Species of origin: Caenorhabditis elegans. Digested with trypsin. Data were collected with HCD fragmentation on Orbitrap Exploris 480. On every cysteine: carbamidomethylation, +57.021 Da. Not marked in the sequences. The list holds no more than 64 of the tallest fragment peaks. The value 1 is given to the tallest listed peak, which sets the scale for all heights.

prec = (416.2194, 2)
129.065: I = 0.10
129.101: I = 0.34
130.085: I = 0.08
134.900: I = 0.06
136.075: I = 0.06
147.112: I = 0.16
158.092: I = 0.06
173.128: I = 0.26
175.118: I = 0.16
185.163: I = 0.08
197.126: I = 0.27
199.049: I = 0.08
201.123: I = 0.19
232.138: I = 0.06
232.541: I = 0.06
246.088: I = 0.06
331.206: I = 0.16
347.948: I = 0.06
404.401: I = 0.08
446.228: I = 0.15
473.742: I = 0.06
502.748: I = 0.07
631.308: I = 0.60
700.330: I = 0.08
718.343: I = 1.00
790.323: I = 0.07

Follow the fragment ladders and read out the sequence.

The precursor at m/z 416.2194, charge 2+, has a neutral mass of 830.424 Da.

Start at 19.018 (water plus a proton) and follow the y series from the C-terminus:
y1 175.118: +156.100 = R
y2 232.138: +57.020 = G
y3 331.206: +99.068 = V
y4 446.228: +115.022 = D
y6 631.308: +185.080 = tentatively A + N, or G + Q, order unknown
y7 718.343: +87.035 = S
Beyond the last y ion, up to the whole peptide (MH+): 113.09 = L/I

These singly charged ions give only part of the sequence: LS<gap 185.080>DVGR. L is written for L/I.

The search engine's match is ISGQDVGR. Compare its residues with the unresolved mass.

The gap of 185.080 is GQ, calculated 185.080.
The peptide's calculated mass is 830.425 Da.

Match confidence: high
Fragment annotation: 158.092 -> y1-17 | 173.128 -> a2 | 175.118 -> y1 | 201.123 -> b2 | 232.138 -> y2 | 331.206 -> y3 | 446.228 -> y4 | 631.308 -> y6 | 700.330 -> y7-18 | 718.343 -> y7